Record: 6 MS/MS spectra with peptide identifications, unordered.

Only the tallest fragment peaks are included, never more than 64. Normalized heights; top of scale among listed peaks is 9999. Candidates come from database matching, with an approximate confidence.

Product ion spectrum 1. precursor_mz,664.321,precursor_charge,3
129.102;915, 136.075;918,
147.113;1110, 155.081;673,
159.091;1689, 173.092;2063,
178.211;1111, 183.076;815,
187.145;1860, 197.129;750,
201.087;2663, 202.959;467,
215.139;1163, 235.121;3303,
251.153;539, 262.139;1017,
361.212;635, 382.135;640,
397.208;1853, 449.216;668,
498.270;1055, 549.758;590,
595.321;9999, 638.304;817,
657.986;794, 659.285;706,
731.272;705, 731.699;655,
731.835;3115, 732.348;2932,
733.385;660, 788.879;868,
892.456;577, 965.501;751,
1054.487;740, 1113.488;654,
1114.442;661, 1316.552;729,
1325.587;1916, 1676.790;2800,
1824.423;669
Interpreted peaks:
y1 +K 147.113
y2 +D 262.139
y3 +V 361.212
y4 +H 498.270
y5 +P 595.321
y10 1325.587
y11^2+ +H 731.835
y13 +TI 1676.790
b2 +EA 201.087
y1-H2O 129.102
b2-H2O 183.076
b4-H2O 397.208
b9-H2O 1054.487
a2 173.092
precursor-H2O^3+ 657.986
internal-IT-CO 187.145
internal-IT-H2O 197.129
internal-IT 215.139
internal-HP 235.121
internal-IH 251.153
internal-HDE 382.135
internal-PHVD 449.216
imm(Y) 136.075
imm(W) 159.091
Top hit: EAITIHDEYWHPHVDK isolated at M+1
Conf.: secure

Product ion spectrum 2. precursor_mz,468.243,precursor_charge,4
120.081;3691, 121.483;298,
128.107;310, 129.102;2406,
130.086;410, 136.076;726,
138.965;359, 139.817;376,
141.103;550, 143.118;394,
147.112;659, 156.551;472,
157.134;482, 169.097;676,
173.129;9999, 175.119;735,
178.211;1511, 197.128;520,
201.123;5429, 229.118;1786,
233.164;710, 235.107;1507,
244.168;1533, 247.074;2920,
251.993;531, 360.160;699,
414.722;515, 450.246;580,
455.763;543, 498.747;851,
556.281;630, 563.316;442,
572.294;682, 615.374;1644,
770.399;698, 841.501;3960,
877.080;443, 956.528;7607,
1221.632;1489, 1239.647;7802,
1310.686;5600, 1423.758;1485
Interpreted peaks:
y1 +K 147.112
y2 +P 244.168
y7 841.501
y8 +N[Deamidated] 956.528
y11 +PAD 1239.647
y12 +A 1310.686
y13 +I 1423.758
b2 +SL 201.123
y1-H2O 129.102
y1-NH3 130.086
y11-H2O 1221.632
a2 173.129
internal-AP-CO 141.103
internal-AP 169.097
internal-DI 229.118
internal-MD 247.074
internal-LMD 360.160
Top hit: SLMDIAPADN[Deamidated]GRRVEPK
Conf.: secure

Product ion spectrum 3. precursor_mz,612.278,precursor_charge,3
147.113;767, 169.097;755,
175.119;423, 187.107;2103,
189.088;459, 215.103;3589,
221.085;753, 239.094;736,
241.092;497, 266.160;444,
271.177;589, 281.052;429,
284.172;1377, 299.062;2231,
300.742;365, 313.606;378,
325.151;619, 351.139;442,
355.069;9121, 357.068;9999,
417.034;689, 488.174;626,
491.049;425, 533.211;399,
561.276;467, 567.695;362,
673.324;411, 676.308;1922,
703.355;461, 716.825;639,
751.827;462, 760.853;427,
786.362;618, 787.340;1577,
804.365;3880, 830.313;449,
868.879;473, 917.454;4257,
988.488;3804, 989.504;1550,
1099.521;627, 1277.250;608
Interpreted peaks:
y1 +K 147.113
y2 +H 284.172
y4 +NY 561.276
y5 +N[Deamidated] 676.308
y6 +Q 804.365
y7 +L 917.454
y8 +A 988.488
y11^2+ +DNQ 673.324
y12^2+ +S 716.825
b2 +VD 215.103
y2-H2O 266.160
y6-NH3 787.340
y9-NH3 1099.521
y13-NH3^2+ 751.827
b8-NH3 830.313
a2 187.107
internal-TS 189.088
Top hit: VDTSSDNQALQN[Deamidated]NYHK
Conf.: probable
Alternative assignments: VDTSSDNQALQNN[Deamidated]YHK - outside chance

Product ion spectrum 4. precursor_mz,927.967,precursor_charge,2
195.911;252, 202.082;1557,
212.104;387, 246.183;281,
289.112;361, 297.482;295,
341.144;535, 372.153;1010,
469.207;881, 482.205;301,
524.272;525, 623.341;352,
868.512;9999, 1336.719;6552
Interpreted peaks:
y2 +VK 246.183
y8 868.512
y12 1336.719
b2 +SN 202.082
b3 +S 289.112
b4-H2O 372.153
internal-PN 212.104
internal-PNE 341.144
internal-QPNE 469.207
internal-PPITD 524.272
internal-PPITDV 623.341
Top hit: SNSTQPNEQPPITDVVK isolated at M+1
Conf.: probable

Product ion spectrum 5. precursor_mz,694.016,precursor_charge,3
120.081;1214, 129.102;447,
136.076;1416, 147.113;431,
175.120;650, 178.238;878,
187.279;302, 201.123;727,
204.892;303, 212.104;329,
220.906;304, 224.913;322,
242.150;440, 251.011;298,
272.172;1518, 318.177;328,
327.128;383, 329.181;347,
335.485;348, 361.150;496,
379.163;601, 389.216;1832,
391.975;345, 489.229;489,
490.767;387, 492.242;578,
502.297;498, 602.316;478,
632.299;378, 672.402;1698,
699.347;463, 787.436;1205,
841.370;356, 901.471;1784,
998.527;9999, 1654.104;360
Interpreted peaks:
y1 +K 147.113
y3 +GN 318.177
y4 +A 389.216
y5 +I 502.297
y7 +GL 672.402
y8 +N[Deamidated] 787.436
y9 +N 901.471
y10 +P 998.527
b3 +YSQ 379.163
b4 +L 492.242
b7 +FDS 841.370
y1-H2O 129.102
b3-H2O 361.150
internal-SL 201.123
internal-PN 212.104
internal-QL 242.150
internal-PNN[Deamidated] 327.128
internal-SQL 329.181
imm(F) 120.081
imm(Y) 136.076
Top hit: YSQLFDSLQPNN[Deamidated]GLIAGNK
Conf.: secure

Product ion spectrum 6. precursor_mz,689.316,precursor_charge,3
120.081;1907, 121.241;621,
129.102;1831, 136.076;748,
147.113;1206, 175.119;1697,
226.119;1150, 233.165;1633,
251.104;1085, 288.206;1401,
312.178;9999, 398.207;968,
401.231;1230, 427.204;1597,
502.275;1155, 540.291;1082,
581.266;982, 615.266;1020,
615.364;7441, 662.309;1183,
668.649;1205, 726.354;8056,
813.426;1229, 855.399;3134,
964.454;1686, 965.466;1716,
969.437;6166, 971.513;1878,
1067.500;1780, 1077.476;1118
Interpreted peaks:
y1 +R 175.119
y2 +H 312.178
y3 +D 427.204
y4 +L 540.291
y6 +GE 726.354
y7 +E 855.399
y8 +N 969.437
b3 +RLM 401.231
b4 +T 502.275
b5 +I 615.364
b8 +M[Oxidation]DS 964.454
b7-CH4SO 813.426
b9-H2O 1077.476
b8 13C 965.466
Top hit: RLMTIM[Oxidation]DSMNEGELDHR isolated at M+2
Conf.: probable

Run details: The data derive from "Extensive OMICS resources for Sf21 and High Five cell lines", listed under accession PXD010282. The study covers Spodoptera frugiperda and Trichoplusia ni. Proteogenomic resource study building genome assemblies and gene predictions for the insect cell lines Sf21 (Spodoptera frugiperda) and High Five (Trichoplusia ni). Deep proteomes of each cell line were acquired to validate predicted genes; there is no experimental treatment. Protease used: trypsin. Multiply charged fragments may be listed at their singly charged m/z, since the data were charge-deconvoluted.